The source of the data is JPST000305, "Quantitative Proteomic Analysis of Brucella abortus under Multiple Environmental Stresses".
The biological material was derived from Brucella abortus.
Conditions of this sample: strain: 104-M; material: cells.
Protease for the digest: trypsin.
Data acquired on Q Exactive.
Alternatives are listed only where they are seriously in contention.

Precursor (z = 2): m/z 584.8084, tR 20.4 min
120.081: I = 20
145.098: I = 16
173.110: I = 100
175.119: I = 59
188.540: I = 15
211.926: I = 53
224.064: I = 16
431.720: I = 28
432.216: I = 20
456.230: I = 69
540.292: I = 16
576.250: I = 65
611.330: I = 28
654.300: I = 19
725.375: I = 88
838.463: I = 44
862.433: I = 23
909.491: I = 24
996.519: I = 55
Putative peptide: TASALNAVHER
Certainty: 99%
Modifications: none
Elemental formula: C48H81N17O17
Calculated monoisotopic mass: 1167.5996 Da
Precursor error: +2.2 ppm
Matched intensity: 43%
Bonds covered: 7 of 10
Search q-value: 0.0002
Taxon: Brucella abortus
Observed mass: 1167.602 Da
Stretches of unproven order: T1-A2, V8-E10
Identified fragments: a2 at 145.098, y1 at 175.119, y4 at 540.292, y5 at 611.330, y6 at 725.375, y7 at 838.463, y8 at 909.491, y9 at 996.519